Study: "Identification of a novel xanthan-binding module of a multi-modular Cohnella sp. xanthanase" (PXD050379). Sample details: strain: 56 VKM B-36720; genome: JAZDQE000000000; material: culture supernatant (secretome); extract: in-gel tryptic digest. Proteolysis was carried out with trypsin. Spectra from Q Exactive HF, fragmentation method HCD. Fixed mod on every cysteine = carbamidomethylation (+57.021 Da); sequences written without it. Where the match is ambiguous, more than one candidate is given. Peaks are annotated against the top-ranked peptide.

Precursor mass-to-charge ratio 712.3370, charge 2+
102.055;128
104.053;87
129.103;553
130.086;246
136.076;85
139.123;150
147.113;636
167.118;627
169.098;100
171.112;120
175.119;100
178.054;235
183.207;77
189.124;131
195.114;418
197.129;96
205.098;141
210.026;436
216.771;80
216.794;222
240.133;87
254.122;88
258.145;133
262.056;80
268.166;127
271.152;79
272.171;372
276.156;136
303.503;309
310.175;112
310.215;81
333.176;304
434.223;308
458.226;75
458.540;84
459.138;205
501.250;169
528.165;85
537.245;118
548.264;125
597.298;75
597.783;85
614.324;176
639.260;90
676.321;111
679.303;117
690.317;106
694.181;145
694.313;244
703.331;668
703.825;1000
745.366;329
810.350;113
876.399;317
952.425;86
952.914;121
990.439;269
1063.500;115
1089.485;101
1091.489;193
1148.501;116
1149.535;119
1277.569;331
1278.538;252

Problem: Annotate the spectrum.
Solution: 102.055 E immonium; 104.053 M immonium; 129.103 y(1)-18; 130.086 y(1)-17; 147.113 y(1); 254.122 b(2)-17; 258.145 y(2)-18; 271.152 b(2); 276.156 y(2); 333.176 y(3); 434.223 y(4); 501.250 b(4); 537.245 b(9)-18^2+; 548.264 y(5); 597.298 b(5)-17; 614.324 b(5); 679.303 y(6); 703.331 precursor-18^2+; 703.825 precursor-17^2+; 745.366 b(6); 810.350 y(7); 876.399 b(7); 990.439 b(8); 1063.500 a(9); 1091.489 b(9); 1148.501 b(10); 1277.569 b(11)

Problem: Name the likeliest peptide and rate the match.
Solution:
#1 NRTELMMNTGEK [very strong]

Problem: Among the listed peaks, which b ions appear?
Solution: b2, b4, b5, b6, b7, b8, b9, b10 and b11.

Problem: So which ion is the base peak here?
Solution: At m/z 703.825 the ion is precursor-17^2+, which denotes the whole peptide after loss of ammonia.

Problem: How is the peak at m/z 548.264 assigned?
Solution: Assignment for m/z 548.264: y(5), i.e. the last 5 residues (NTGEK), charge 1+.